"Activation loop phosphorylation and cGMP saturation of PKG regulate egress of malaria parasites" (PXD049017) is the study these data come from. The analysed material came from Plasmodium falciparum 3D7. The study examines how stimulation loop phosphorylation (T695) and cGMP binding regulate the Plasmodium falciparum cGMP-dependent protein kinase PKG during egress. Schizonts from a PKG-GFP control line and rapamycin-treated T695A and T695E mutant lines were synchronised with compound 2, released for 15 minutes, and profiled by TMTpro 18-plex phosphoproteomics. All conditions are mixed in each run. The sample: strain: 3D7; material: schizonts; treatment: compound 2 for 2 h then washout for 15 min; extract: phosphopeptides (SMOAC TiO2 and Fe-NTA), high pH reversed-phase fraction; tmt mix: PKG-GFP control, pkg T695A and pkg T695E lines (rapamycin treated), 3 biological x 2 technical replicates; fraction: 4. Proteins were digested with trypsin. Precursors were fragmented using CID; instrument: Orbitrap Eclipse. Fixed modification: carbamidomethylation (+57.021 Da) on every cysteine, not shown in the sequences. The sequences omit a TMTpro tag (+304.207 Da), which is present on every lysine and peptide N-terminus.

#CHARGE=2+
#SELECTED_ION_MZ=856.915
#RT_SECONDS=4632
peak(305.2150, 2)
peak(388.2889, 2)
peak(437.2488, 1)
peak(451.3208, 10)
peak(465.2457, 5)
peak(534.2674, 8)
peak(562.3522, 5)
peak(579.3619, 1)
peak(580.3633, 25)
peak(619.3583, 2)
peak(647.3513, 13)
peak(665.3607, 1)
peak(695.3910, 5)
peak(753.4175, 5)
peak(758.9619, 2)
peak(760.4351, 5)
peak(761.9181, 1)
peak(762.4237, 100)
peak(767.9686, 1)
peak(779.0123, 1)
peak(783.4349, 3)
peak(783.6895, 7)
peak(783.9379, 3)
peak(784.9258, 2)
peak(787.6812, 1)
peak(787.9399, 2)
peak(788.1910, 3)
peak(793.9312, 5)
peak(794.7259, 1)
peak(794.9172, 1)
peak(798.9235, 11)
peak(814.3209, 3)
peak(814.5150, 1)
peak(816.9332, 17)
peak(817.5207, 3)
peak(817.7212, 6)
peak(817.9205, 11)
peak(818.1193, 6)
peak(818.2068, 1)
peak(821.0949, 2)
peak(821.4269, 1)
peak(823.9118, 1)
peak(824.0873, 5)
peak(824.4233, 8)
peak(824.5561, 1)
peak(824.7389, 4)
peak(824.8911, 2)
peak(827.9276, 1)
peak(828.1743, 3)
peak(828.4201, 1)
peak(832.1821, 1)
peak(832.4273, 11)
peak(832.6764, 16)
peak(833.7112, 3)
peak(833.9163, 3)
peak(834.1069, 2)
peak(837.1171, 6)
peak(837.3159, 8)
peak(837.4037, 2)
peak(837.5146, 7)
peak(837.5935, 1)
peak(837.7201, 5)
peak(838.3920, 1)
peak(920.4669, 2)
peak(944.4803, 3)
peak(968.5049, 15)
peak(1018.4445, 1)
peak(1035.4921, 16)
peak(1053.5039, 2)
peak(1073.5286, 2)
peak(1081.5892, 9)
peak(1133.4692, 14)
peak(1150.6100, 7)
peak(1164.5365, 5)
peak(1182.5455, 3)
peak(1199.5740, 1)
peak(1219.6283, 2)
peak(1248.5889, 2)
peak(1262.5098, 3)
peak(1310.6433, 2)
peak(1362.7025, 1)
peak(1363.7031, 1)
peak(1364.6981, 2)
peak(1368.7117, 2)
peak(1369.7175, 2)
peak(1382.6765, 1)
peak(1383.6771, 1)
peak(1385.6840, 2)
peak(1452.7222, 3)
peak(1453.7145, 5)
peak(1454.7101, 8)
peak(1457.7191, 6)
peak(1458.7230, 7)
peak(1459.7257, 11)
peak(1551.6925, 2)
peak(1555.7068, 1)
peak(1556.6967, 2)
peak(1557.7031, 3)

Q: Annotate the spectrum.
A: whole tag (305.2150), a1 (437.2488), y1 (451.3208), b1 (465.2457), b2-H3PO4 (534.2674), y2-H2O (562.3522), y2 (580.3633), b3-H3PO4 (647.3513), y3 (695.3910), b4-H3PO4 (760.4351), y4-H2O (837.4037), y4-NH3 (838.3920), b5-H3PO4 (920.4669), y5 (968.5049), b5 (1018.4445), b6-H3PO4 (1035.4921), y6 (1081.5892), b6 (1133.4692), y7-H3PO4 (1150.6100), b7-H3PO4 (1164.5365), y7 (1248.5889), b7 (1262.5098)

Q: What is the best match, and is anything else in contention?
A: CS(ph)ILCDEK - 0.99